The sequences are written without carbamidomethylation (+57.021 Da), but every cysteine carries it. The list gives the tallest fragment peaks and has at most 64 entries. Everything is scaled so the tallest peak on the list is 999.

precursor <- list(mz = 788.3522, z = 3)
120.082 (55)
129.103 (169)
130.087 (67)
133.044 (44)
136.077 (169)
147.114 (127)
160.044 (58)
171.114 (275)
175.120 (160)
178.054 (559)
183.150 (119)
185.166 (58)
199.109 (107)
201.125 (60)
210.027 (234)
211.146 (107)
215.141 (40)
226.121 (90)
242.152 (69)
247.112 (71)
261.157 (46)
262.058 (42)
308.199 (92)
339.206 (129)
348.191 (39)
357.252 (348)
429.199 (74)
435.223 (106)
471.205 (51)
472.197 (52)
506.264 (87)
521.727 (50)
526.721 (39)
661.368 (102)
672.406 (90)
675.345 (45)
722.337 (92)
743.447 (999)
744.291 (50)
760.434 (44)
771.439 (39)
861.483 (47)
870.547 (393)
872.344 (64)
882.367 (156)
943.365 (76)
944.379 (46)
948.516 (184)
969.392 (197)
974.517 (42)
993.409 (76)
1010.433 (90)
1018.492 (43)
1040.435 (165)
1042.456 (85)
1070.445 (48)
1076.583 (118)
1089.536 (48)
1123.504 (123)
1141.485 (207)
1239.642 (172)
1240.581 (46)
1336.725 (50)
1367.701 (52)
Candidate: TPPFSHCDQAVLQCSEASSNK (prob. 99%)
Formula: C97H151N29O36S2; Precursor mass error: +1.3 ppm; Intensity explained: 26%; Bonds covered: 12 of 20; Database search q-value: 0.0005; Taxon: Homo sapiens; Neutral mass: 2362.035 Da; Residues whose order the peaks leave open: T1-P2, P3-Q9, S15-E16
Marked peaks:
120.082 → Imm-F
129.103 → y1-H2O+
130.087 → y1-NH3+
133.044 → Imm-C(cam)
147.114 → y1+
171.114 → a2+
199.109 → b2+
261.157 → y2+
348.191 → y3+
435.223 → y4+
506.264 → y5+
526.721 → b9-H2O++
722.337 → y7+
882.367 → y8+
993.409 → y9-NH3+
1010.433 → y9+
1042.456 → a9+
1070.445 → b9+
1123.504 → y10+
1141.485 → b10+

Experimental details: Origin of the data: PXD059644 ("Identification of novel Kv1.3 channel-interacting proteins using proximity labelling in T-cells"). Organism(s): Homo sapiens. Sample conditions: strain: Jurkat clone E6-1; material: cells; medium: RPMI-1640 with 10% FBS. Protease: trypsin. What were the spectra measured on? Q Exactive. Processing: isotope clusters collapsed and converted to charge 1; other peaks left as measured.